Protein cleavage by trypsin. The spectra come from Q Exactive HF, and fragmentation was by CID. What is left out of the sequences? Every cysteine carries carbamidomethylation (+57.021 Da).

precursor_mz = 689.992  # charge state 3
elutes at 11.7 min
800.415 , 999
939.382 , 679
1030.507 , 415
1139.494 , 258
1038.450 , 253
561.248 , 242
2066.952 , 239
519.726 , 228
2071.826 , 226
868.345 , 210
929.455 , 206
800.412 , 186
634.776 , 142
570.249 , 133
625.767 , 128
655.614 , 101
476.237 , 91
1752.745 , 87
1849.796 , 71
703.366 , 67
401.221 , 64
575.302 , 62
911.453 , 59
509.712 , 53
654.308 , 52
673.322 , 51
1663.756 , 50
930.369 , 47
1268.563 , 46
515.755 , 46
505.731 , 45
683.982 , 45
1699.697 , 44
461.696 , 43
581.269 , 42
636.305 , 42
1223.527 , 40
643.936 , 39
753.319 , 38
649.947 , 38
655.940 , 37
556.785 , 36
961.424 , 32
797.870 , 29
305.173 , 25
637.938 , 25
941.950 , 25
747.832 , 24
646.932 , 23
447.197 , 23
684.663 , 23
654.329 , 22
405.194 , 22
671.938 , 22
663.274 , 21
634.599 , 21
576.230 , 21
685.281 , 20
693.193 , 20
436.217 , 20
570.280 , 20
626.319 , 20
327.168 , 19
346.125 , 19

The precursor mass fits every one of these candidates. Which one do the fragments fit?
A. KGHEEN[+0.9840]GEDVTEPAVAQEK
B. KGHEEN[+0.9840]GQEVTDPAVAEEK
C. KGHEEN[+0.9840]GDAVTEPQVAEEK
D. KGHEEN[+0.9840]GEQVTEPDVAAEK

(C)

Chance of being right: 0.95
Ions assigned: 305.173: b3-H2O | 405.194: y3 | 476.237: y4 | 515.755: y9^2 | 519.726: b10^2 | 556.785: y10-NH3^2 | 561.248: b11-H2O^2 | 570.249: b11^2 | 575.302: y5 | 581.269: b5 | 625.767: b12-H2O^2 | 634.776: b12^2 | 654.308: internal PQVAEE | 683.982: precursor-H2O^3 | 703.366: y6 | 753.319: b7 | 800.415: y7 | 868.345: b8 | 911.453: y8-H2O | 929.455: y8 | 939.382: b9 | 961.424: b18^2 | 1030.507: y9 | 1038.450: b10 | 1139.494: b11 | 1268.563: b12 | 1663.756: b16